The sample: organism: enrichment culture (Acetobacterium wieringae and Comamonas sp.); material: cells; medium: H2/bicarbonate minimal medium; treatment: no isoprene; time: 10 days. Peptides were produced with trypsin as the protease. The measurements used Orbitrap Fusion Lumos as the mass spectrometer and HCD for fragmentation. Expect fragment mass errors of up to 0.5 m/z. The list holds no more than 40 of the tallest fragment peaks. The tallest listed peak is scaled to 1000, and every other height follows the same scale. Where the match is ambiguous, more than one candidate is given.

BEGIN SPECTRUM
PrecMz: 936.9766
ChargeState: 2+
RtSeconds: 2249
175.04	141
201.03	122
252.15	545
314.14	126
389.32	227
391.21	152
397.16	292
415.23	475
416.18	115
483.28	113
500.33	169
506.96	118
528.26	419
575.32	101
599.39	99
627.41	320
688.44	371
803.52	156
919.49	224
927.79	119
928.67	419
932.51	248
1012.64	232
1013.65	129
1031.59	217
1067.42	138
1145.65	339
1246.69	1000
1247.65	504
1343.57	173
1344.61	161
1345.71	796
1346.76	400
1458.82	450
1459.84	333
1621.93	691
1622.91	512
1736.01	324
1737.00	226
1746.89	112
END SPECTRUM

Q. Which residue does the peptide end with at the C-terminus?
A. Arginine, R.

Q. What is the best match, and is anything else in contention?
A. HNYLVTNVEDLADTIR
How sure: 99%

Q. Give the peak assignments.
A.
1246.69: y11
1345.71: y12
1621.93: y14
252.15: b2
1622.91: y14 13C
1247.65: y11 13C
415.23: b3
1458.82: y13
528.26: b4
1346.76: y12 13C
688.44: y6
1145.65: y10
1459.84: y13 13C
1736.01: y15
627.41: b5
397.16: b3-H2O
932.51: y8
389.32: y3
1737.00: y15 13C
1031.59: y9
500.33: a4
803.52: y7
175.04: y1
927.79: precursor-H2O 2+
416.18: b3 13C
575.32: y5
599.39: a5

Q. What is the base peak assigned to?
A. mz=1246.69; ion=y11; description=the last 11 residues (TNVEDLADTIR), charge 1+

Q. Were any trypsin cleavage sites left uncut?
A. Zero missed sites.

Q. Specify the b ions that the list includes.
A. b2, b3, b4 and b5.

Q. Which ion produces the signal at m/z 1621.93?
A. m/z 1621.93 is assigned as y14, that is, the last 14 residues (YLVTNVEDLADTIR), charge 1+.